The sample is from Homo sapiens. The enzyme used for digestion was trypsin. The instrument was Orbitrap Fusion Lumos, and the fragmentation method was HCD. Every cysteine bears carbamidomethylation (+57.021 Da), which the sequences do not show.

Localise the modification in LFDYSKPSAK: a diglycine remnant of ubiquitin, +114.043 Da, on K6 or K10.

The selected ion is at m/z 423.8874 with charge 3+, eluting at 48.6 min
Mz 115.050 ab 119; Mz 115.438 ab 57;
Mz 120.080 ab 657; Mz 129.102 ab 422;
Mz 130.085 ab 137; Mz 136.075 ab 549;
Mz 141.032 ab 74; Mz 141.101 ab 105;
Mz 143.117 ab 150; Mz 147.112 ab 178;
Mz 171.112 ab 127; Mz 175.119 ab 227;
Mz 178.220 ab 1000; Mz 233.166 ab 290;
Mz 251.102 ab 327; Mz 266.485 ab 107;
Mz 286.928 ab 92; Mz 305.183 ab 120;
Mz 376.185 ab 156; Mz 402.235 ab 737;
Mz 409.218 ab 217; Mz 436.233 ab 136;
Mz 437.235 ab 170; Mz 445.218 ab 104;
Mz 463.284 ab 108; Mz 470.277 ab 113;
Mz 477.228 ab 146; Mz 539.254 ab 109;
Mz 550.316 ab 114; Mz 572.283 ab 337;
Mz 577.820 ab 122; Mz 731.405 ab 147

For y1 at 147.112, y3 at 305.183 and y4 at 402.235, K6 gives a match and placement on K10 gives none. Localized to K6: LFDYSK(+114.04)PSAK.

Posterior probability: 99%
Peak labels: 147.112 [y1], 305.183 [y3], 402.235 [y4], 731.405 [y6], 376.185 [b3], 539.254 [b4], 129.102 [y1-H2O], 130.085 [y1-NH3], 233.166 [a2], 251.102 [int(YS)], 120.080 [imm. F], 136.075 [imm. Y]